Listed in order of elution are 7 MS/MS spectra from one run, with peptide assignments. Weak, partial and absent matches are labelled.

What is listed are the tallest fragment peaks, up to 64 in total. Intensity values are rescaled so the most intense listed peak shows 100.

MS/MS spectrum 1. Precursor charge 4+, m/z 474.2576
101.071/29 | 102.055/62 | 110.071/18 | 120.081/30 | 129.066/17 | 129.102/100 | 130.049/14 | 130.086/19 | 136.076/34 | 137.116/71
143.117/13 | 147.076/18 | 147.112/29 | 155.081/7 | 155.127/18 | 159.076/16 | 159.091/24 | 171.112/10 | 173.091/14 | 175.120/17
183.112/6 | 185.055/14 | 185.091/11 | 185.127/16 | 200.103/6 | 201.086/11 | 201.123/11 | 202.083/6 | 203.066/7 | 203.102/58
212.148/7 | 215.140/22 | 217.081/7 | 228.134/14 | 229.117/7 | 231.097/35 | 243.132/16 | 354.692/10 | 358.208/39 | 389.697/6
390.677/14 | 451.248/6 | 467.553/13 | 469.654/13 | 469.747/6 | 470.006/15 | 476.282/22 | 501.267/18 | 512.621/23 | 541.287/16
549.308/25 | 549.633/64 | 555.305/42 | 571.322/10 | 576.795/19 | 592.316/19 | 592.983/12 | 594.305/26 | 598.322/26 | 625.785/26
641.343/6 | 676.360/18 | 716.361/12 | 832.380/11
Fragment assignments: 147.11 = y1 +K, 358.21 = y4 +PGG, 571.32 = y7 +GGV, 354.69 = y8^2 +H, 541.29 = y12^2, 576.80 = y13^2 +A, 676.36 = y15^2 +AK, 451.25 = y15^3, 512.62 = y17^3 +AL, 555.31 = y18^3 +Q, 598.32 = y19^3 +E, 231.10 = b2 +TE, 129.10 = y1-H2O, 130.09 = y1-NH3, 203.10 = a2, 469.75 = precursor-H2O^4, 470.01 = precursor-NH3^4, 101.07 = imm Q, 102.06 = imm E, 110.07 = imm H
First choice: TEQALAKAGKGMHGGVPGGK (99%)
Precursor mass error: +6.4 ppm
Cleavages seen: 10 of 19
From protein: Extracellular glycoprotein lacritin (LACRT, Q9GZZ8)
Order not shown by the fragments: A4-L5, A6-K7, G9-M12, G14-V16, P17-G19

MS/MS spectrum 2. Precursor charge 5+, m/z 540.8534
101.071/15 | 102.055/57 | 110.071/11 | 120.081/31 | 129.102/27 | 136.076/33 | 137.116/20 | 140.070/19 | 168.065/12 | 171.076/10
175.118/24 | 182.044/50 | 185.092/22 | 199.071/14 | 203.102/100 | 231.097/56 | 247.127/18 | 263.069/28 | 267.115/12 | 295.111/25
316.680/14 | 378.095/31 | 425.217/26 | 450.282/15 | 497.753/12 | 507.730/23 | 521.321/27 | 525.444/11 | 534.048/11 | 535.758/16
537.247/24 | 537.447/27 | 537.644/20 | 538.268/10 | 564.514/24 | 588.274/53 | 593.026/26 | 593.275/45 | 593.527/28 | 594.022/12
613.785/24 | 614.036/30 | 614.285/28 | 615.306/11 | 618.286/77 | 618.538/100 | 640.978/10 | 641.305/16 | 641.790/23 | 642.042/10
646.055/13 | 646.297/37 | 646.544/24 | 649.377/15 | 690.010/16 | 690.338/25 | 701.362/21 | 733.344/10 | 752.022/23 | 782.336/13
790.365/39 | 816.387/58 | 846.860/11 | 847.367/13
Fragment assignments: 175.12 = y1 +R, 450.28 = y3 +FK, 521.32 = y4 +A, 649.38 = y5 +Q, 641.79 = y10^2, 640.98 = y16^3, 752.02 = y19^3 +GEF, 231.10 = b2 +TE, 316.68 = y5-NH3^2, 203.10 = a2, 537.25 = precursor-H2O^5, 537.45 = precursor-NH3^5, 101.07 = imm Q, 102.06 = imm E, 120.08 = imm F, 537.64 = precursor-NH3^5 isotope
First choice: TETN[Deamidated]GEFGKRPAEDMEEEQAFKR (80%); alternatively TETNGEFGKRPAEDMEEEQAFKR isolated at M+1 (5%)
The extra dalton could be deamidation or an isotope peak.
From protein: Heterogeneous nuclear ribonucleoprotein K (HNRNPK, P61978)

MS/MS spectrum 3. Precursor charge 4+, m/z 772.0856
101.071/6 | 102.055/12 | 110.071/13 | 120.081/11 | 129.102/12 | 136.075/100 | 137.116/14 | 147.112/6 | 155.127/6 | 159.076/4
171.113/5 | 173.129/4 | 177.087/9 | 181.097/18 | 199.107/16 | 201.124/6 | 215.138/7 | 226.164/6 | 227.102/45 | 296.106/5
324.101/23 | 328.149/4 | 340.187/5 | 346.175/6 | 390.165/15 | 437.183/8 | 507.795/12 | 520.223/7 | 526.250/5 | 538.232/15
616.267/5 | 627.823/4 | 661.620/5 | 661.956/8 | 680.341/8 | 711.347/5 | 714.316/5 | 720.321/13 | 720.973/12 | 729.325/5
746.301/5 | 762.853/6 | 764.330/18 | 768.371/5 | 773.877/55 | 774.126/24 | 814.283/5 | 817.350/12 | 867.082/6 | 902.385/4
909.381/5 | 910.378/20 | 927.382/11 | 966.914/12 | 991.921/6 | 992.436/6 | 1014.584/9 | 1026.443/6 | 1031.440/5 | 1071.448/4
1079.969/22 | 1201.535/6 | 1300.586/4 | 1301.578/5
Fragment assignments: 177.09 = y2 +SA, 817.35 = y14^2, 910.38 = y16^2 +GE, 966.91 = y17^2 +L, 1031.44 = y18^2 +E, 1079.97 = y19^2 +P, 720.32 = y19^3, 324.10 = b2 +YC[Carbamidomethyl], 437.18 = b3 +L, 538.23 = b4 +T, 764.33 = b6 +PE, 927.38 = b7 +Y, 159.08 = y2-H2O, 1071.45 = y19-NH3^2, 520.22 = b4-H2O, 909.38 = b7-H2O, 296.11 = a2, 171.11 = int. LG, 181.10 = int. TP-H2O, 199.11 = int. TP, 215.14 = int. LT, 227.10 = int. PE, 328.15 = int. TPE, 340.19 = int. PEL, 390.17 = int. PEY, 526.25 = int. PELGE, 102.06 = imm E, 110.07 = imm H, 136.08 = imm Y
First choice: YC[Carbamidomethyl]LTPEYPELGEPAHNHHAHNYYN[Deamidated]SA (35%); alternatively YC[Carbamidomethyl]LTPEYPELGEPAHN[Deamidated]HHAHNYYNSA (30%); alternatively YC[Carbamidomethyl]LTPEYPELGEPAHNHHAHN[Deamidated]YYNSA (30%)
The peaks do not settle the modification site.
From protein: Calponin-1 (CNN1, P51911)

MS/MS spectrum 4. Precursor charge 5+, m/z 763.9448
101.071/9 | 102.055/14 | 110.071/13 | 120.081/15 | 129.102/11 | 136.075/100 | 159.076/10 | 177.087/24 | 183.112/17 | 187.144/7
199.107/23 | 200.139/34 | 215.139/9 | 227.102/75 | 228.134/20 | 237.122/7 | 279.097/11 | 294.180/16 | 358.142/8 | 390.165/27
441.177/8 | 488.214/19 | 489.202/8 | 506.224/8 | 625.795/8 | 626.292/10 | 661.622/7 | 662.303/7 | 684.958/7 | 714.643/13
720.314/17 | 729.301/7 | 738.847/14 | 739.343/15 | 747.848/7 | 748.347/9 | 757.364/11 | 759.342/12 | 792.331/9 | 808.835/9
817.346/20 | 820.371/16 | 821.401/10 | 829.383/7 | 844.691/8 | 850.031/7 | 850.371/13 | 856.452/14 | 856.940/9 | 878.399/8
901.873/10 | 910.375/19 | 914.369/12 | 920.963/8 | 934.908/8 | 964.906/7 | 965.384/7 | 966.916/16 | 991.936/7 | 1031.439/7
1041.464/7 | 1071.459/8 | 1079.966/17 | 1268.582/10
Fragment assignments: 177.09 = y2 +SA, 489.20 = y12^3, 817.35 = y14^2 +PA, 910.38 = y16^2 +GE, 966.92 = y17^2 +L, 1031.44 = y18^2 +E, 1079.97 = y19^2 +P, 720.31 = y19^3, 850.03 = y22^3 +PEY, 228.13 = b2 +QV, 506.22 = b4 +YD, 1268.58 = b10, 747.85 = b12^2 +PE, 829.38 = b13^2 +Y, 159.08 = y2-H2O, 808.84 = y14-NH3^2, 901.87 = y16-NH3^2, 1071.46 = y19-NH3^2, 488.21 = b4-H2O, 625.80 = b10-H2O^2, 626.29 = b10-NH3^2, 738.85 = b12-H2O^2, 739.34 = b12-NH3^2, 820.37 = b13-H2O^2, 101.07 = a1, 200.14 = a2, 187.14 = int. LT-CO, 199.11 = int. TP, 215.14 = int. LT, 227.10 = int. PE, 279.10 = int. YD, 390.17 = int. PEY, 441.18 = int. NYY, 102.06 = imm E, 110.07 = imm H, 136.08 = imm Y, 748.35 = b12^2 isotope, 850.37 = y22^3 isotope
First choice: QVYDPKYC[Carbamidomethyl]LTPEYPELGEPAHNHHAHNYYN[Deamidated]SA (35%); alternatively QVYDPKYC[Carbamidomethyl]LTPEYPELGEPAHNHHAHN[Deamidated]YYNSA (30%); alternatively QVYDPKYC[Carbamidomethyl]LTPEYPELGEPAHN[Deamidated]HHAHNYYNSA (25%)
The peaks do not settle the modification site.
From protein: Calponin-1 (CNN1, P51911)

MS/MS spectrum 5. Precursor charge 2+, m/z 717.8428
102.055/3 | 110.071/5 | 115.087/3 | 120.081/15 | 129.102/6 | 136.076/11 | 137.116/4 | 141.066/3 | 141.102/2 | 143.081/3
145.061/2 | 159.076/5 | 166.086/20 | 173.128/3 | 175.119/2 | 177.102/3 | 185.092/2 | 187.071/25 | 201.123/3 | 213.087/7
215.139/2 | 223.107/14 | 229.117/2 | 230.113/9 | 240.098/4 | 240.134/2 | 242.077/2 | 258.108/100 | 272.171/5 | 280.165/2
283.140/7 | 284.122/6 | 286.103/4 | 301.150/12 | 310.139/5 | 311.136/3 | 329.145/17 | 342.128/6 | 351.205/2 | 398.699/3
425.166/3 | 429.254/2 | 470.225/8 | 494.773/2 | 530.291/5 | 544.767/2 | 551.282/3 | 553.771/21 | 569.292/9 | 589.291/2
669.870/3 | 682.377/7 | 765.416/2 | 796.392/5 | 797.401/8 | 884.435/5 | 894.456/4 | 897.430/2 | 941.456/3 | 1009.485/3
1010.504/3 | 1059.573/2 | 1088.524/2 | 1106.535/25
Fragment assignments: 166.09 = y1 +F, 223.11 = y2 +G, 310.14 = y3 +S, 425.17 = y4 +D, 765.42 = y7 +KVL, 894.46 = y8 +E, 1009.49 = y9 +D, 1106.54 = y10 +P, 553.77 = y10^2, 589.29 = y11^2 +A, 187.07 = b2 +AD, 258.11 = b3 +A, 329.15 = b4 +A, 897.43 = b9, 1088.52 = y10-H2O, 544.77 = y10-H2O^2, 240.10 = b3-H2O, 311.14 = b4-H2O, 159.08 = a2, 230.11 = a3, 301.15 = a4, 115.09 = int. AA-CO, 143.08 = int. AA, 145.06 = int. SG, 185.09 = int. PD-CO, 201.12 = int. LD-CO, 213.09 = int. PD, 229.12 = int. LD, 240.13 = int. AAP, 284.12 = int. APD, 342.13 = int. PDE, 470.23 = int. PDEK, 569.29 = int. PDEKV, 682.38 = int. PDEKVL, 102.06 = imm E, 120.08 = imm F
First choice: ADAAPDEKVLDSGF (99%)
Precursor mass error: +2.5 ppm
Cleavages seen: 11 of 13
From protein: Polymeric immunoglobulin receptor (PIGR, P01833)
Order not shown by the fragments: A1-D2, K8-V9

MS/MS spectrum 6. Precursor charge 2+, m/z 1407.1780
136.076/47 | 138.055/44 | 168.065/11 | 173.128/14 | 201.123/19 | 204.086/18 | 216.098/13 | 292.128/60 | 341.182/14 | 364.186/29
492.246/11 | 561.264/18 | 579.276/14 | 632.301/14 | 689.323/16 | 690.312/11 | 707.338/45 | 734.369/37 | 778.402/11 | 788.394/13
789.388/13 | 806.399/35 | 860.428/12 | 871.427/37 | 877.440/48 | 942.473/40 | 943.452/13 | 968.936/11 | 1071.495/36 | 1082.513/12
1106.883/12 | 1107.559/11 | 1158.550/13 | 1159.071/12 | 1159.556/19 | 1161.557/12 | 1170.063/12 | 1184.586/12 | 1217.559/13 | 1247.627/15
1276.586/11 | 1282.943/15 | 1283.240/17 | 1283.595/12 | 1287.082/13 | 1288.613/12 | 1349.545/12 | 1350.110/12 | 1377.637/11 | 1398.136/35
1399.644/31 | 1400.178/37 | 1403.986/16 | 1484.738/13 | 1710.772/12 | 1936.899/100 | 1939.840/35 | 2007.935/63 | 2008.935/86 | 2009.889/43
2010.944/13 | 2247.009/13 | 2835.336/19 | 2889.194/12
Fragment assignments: 734.37 = y8, 871.43 = y9 +H, 942.47 = y10 +A, 1071.50 = y11 +E, 1184.59 = y12 +I, 1710.77 = y16, 1936.90 = y18 +PE, 968.94 = y18^2, 2007.94 = y19 +A, 1082.51 = y21^2 +GV, 1161.56 = y23^2 +SA, 201.12 = b2 +SL, 364.19 = b3 +Y, 492.25 = b4 +Q, 579.28 = b5 +S, 707.34 = b7 +AG, 806.40 = b8 +V, 877.44 = b9 +A, 561.26 = b5-H2O, 632.30 = b6-H2O, 689.32 = b7-H2O, 690.31 = b7-NH3, 788.39 = b8-H2O, 789.39 = b8-NH3, 860.43 = b9-NH3, 173.13 = a2, 1398.14 = precursor-H2O^2, 216.10 = int. QS, 292.13 = int. YQ, 136.08 = imm Y, 2008.94 = y19 isotope
First choice: SLYQSAGVAPESFEYIEAHGTGTKVGD (99%)
Precursor mass error: +7.9 ppm
Cleavages seen: 14 of 26
From protein: Fatty acid synthase (FASN, P49327)
Order not shown by the fragments: S1-L2, P10-E11, S12-Y15, G20-D27

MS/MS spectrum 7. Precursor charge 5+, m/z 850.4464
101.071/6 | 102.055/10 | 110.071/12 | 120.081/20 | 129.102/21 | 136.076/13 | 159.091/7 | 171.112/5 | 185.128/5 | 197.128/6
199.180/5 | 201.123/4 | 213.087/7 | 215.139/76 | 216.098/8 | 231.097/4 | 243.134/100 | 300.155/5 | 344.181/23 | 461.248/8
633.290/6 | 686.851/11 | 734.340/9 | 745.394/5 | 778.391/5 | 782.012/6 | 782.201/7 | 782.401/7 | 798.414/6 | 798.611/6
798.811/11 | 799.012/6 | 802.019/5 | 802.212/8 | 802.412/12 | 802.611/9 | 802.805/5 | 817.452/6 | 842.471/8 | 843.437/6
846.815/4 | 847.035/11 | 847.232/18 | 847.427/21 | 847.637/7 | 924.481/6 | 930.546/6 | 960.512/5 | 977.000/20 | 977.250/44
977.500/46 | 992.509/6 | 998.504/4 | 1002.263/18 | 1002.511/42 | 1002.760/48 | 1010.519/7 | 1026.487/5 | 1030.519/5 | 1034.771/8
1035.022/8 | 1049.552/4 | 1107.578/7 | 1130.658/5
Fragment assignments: 461.25 = y4, 633.29 = y6 +GD, 734.34 = y7 +T, 847.43 = y8 +L, 960.51 = y9 +L, 1107.58 = y10 +F, 686.85 = y12^2 +HQ, 992.51 = y18^2, 243.13 = b2 +LE, 344.18 = b3 +T, 745.39 = b13^2, 998.50 = b18-H2O^2, 215.14 = a2, 101.07 = imm Q, 102.06 = imm E, 110.07 = imm H, 120.08 = imm F
First choice: LETPDFQLFKNGVAQEPVHLDSPAIKHQFLLTGDTQGR isolated at M+1 (40%); alternatively LETPDFQLFKN[Deamidated]GVAQEPVHLDSPAIKHQFLLTGDTQGR (35%); alternatively LETPDFQLFKNGVAQ[Deamidated]EPVHLDSPAIKHQFLLTGDTQGR (5%); alternatively none of these (20%)
From protein: Alpha-1B-glycoprotein (A1BG, P04217)

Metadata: The sample was prepared from Homo sapiens. Fragmented using HCD.